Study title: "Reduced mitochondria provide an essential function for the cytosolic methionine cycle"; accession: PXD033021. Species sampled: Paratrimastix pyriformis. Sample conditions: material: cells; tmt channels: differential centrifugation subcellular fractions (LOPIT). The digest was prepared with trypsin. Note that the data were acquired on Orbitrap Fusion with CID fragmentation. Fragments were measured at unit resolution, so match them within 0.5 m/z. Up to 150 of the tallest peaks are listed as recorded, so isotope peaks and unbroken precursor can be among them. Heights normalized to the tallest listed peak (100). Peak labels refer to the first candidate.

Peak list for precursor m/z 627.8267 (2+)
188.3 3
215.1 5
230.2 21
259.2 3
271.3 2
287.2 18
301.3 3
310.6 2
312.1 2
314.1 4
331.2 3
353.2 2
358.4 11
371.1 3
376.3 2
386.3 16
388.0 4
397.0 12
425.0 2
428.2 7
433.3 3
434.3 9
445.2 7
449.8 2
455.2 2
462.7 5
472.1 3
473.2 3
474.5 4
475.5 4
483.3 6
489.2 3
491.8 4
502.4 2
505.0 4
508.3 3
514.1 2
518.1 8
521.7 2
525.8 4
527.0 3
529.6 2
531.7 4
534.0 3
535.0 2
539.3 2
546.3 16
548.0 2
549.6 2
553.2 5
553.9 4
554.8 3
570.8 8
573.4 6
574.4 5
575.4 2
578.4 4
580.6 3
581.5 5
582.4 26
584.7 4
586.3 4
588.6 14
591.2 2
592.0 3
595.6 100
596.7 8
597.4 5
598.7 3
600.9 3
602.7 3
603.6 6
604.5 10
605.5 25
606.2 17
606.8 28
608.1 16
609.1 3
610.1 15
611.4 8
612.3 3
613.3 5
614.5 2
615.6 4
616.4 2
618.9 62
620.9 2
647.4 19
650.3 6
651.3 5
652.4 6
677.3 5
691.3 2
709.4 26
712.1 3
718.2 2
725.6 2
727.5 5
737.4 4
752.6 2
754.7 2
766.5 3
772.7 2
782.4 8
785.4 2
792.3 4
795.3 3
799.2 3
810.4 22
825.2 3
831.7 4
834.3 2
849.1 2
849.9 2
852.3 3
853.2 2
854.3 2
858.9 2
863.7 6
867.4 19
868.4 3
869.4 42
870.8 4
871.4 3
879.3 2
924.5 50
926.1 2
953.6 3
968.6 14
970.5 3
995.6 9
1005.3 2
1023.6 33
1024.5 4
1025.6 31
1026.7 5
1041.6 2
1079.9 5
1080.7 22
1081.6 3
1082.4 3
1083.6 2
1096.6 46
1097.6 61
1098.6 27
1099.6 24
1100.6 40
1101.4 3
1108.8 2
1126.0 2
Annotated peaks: y3 +VGR 331.2, y7 709.4, y8 +C[+57.0215] 869.4, y9 +V 968.6, b1 +[+229.1629]-G 287.2, b2 +V 386.3, b3 +C[+57.0215] 546.3, b4 +T 647.4, b5 +Y 810.4, b6 +G 867.4, b7 +G 924.5, b8 +V 1023.6, b9 +G 1080.7, y2-17 215.1, y5-17 428.2, a1 259.2, a2 358.4, precursor-18^2 618.9, b6+i 868.4, b8+i 1024.5, b9+i 1081.6
Best candidate: [+229.1629]-GVC[+57.0215]TYGGVGR
P(correct): 99%
Mods: a TMT 6/10/11-plex tag on the N-terminus and carbamidomethylation on C3
Elemental formula: C50[13C]4H88N15[15N]O16S
Precursor mass error: -0.1 ppm
Intensity explained: 30%
Cleavages seen: 9 of 9
From protein: Transmembrane amino acid transporter (PAPYR_1232, A0ABQ8UWD5)
Protein's organism: Paratrimastix pyriformis
Residues whose order the peaks leave open: none